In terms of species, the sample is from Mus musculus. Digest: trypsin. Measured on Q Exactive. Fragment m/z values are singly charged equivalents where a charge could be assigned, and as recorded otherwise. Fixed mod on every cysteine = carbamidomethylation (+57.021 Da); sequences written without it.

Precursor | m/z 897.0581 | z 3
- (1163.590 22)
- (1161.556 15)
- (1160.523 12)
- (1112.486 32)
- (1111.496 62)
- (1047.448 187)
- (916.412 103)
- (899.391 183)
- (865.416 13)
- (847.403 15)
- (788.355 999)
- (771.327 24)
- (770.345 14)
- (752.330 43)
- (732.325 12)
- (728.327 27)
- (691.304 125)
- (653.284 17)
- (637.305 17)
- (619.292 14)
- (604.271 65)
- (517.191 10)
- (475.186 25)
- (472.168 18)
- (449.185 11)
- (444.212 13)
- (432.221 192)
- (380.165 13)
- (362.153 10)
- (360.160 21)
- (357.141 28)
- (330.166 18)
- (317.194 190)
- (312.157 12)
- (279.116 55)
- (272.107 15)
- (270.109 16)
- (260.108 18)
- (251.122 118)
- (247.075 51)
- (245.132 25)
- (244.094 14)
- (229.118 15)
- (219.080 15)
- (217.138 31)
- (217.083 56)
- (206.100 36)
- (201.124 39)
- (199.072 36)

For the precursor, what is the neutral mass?
2688.152 Da, the result of (m/z minus 1.00728) times 3.

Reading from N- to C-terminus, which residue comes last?
R, arginine.

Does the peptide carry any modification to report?
Modifications to report: none.

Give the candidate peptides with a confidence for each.
MFTSGIDLMDMASELMQPSGDDAAR 0.99

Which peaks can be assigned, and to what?
ion	m/z
internal-SE-H2O	199.072
internal-ID-CO	201.124
internal-SE	217.083
internal-LM-CO	217.138
internal-MD-CO	219.080
internal-ID	229.118
internal-LM	245.132
internal-MD	247.075
a2	251.122
internal-MQ	260.108
b2	279.116
internal-SEL-H2O	312.157
y3	317.194
internal-SEL	330.166
internal-PSGD	357.141
internal-DLM	360.160
b3-H2O	362.153
b3	380.165
y4	432.221
b4-H2O	449.185
internal-PSGDD	472.168
internal-DLMD	475.186
y6	604.271
b6-H2O	619.292
b6	637.305
y7	691.304
b7	752.330
y8-H2O	770.345
y8-NH3	771.327
y8	788.355
b8-H2O	847.403
b8	865.416
y9-NH3	899.391
y9	916.412
y10	1047.448

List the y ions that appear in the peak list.
y3, y4, y6, y7, y8, y9 and y10.

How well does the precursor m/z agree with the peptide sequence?
Error -0.6 ppm vs. calculated m/z 897.0586.

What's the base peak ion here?
m/z 788.355 is due to y8, that is, the last 8 residues (PSGDDAAR), charge 1+.